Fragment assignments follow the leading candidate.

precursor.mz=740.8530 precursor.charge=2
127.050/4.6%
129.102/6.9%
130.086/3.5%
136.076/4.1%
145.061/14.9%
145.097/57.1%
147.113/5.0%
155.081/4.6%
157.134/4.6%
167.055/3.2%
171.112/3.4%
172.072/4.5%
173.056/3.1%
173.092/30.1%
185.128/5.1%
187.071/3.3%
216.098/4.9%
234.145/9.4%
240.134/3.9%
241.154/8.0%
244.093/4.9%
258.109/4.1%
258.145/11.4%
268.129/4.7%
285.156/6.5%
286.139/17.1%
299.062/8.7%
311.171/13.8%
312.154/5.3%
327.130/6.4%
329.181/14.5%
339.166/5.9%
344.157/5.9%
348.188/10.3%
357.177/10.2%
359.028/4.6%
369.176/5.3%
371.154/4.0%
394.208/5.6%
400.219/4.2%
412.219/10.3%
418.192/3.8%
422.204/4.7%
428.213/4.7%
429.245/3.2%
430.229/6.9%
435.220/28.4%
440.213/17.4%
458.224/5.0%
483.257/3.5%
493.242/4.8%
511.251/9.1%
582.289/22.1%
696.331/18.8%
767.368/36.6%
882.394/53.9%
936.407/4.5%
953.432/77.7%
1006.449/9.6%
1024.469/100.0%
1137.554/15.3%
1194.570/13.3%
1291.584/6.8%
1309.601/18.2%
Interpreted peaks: 129.102 is y1-H2O, 130.086 is y1-NH3, 145.097 is a2, 147.113 is y1, 155.081 is b2-H2O, 157.134 is int(LA-CO), 171.112 is int(GL), 172.072 is int(NG), 173.092 is b2, 185.128 is int(LA), 187.071 is int(AD), 234.145 is y2, 258.109 is int(AAD), 285.156 is int(NGL), 327.130 is b4-NH3, 344.157 is b4, 348.188 is y3, 418.192 is y4-NH3, 435.220 is y4, 440.213 is b5-NH3, 511.251 is b6-NH3, 582.289 is y5, 696.331 is y6, 767.368 is y7, 882.394 is y8, 936.407 is y9-NH3, 953.432 is y9, 1006.449 is y10-H2O, 1024.469 is y10, 1137.554 is y11, 1194.570 is y12, 1291.584 is y13-NH3
Call: TANGLAADANFSNSK - 0.99
Modifications: none; Share of listed intensity explained: 72%; Bond coverage: 13 of 14; Neutral mass: 1479.691 Da

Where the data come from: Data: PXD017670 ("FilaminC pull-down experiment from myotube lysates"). Species listed for the study: Homo sapiens and Mus musculus. Sample conditions: strain: C2 myotubes; material: myotube lysate pull-down eluate (gel band). The digesting enzyme was trypsin. Acquisition was done on Q Exactive. Note that fragments of known charge are reported as if singly charged.